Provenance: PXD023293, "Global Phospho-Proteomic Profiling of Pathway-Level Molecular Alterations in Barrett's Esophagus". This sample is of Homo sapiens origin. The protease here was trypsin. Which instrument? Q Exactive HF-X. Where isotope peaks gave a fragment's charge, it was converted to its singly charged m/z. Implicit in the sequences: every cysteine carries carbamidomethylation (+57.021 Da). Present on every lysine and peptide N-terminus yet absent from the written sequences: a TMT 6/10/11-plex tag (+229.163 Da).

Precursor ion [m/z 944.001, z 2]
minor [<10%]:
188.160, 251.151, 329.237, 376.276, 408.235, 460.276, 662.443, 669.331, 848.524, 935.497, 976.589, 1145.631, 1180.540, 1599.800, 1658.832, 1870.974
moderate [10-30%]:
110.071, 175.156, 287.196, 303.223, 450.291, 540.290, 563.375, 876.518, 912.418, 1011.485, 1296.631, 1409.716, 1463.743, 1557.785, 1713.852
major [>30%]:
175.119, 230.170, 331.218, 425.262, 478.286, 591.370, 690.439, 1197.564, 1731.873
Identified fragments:
175.119 y1
425.262 y3
540.290 y4
669.331 y5
912.418 y7
1011.485 y8
1197.564 y9
1296.631 y10
1409.716 y11
331.218 b1
478.286 b2
591.370 b3
690.439 b4
876.518 b5
1599.800 b11
408.235 y3-NH3
1180.540 y9-NH3
460.276 b2-H2O
303.223 a1
450.291 a2
563.375 a3
662.443 a4
848.524 a5
251.151 HL internal
110.071 H immonium
230.170 intact tag
Candidate: TFLVWVNEEDHLR
Match confidence: very high, 99%
Calculated mass: 1885.9889 Da
Backbone bonds with an ion: 11 of 12
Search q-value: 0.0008
Protein: Creatine kinase B-type (CKB, P12277)
Position in protein: 224-236
Measured neutral mass: 1885.987 Da